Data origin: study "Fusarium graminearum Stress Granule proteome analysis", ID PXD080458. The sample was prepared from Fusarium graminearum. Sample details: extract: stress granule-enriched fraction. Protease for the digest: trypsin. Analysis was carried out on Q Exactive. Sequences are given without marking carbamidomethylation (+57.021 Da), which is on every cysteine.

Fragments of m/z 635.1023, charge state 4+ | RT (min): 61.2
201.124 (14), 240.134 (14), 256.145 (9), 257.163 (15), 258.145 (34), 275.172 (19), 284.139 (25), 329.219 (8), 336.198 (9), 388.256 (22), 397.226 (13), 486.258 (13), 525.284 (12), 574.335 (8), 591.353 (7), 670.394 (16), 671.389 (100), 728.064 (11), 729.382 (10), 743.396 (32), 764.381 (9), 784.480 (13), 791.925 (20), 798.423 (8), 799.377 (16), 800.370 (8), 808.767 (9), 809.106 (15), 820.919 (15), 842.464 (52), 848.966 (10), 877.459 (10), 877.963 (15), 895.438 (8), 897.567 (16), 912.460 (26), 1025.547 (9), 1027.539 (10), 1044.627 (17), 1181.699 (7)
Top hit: LSGVKEEVINEGTHFLIPWLQK, probability 99%
PTMs: none | Theoretical neutral mass: 2536.3690 Da | Intensity explained: 74% | Order not fixed by the main ion series: V4-E7, N10-H14, Q21-K22
Identified fragments: 201.124 b2; 240.134 b3-H2O; 256.145 internal PW-CO; 257.163 y2-H2O; 258.145 b3; 275.172 y2; 284.139 internal PW; 336.198 y5^2; 388.256 y3; 397.226 internal IPW; 486.258 internal VKEE; 525.284 internal PWLQ; 574.335 y4; 671.389 y5; 743.396 b7; 784.480 y6; 791.925 y13^2; 808.767 y21^3; 809.106 y21^3+i; 820.919 b15^2; 842.464 b8; 877.459 b16^2; 877.963 b16^2+i; 1044.627 y8